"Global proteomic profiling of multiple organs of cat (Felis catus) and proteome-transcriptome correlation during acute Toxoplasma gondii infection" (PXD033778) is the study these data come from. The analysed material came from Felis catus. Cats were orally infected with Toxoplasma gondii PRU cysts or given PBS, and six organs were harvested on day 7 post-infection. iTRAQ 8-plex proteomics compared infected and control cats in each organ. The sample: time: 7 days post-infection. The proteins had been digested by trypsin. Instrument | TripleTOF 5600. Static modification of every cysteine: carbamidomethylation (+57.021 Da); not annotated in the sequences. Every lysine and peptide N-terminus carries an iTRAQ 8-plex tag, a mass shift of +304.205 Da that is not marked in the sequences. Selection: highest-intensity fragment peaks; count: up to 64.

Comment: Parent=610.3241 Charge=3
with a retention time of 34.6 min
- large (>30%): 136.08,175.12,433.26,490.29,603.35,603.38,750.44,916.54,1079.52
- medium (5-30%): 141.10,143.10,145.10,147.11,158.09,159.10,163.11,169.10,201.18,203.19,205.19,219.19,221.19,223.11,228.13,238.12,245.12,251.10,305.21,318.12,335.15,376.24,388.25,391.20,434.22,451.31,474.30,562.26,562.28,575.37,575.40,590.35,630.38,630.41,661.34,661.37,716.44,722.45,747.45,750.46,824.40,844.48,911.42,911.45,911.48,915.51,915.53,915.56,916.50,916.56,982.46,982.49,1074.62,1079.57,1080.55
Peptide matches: {"QGIFPASYVQVCR": "99%"}
Calculated mass: 1827.9608 Da
Matched intensity: 51%
Source protein: Sorbin and SH3 domain containing 3 (SORBS3, A0ABI8A3M1)
Taxon: Felis catus
Order not shown by the fragments: none
Annotated peaks: immonium Y 136.08 | int PA-28 141.10 | y1-17 158.09 | int PA 169.10 | y1 175.12 | int VQ 228.13 | int FP 245.12 | whole tag 305.21 | y2-17 318.12 | y2 335.15 | int YVQ 391.20 | b1 433.26 | y3 434.22 | b2 490.29 | y4 562.28 | a3 575.37 | b3 603.38 | y5 661.34 | a4 722.45 | b4 750.44 | y6 824.40 | y7 911.45 | y8 982.49 | y9 1079.52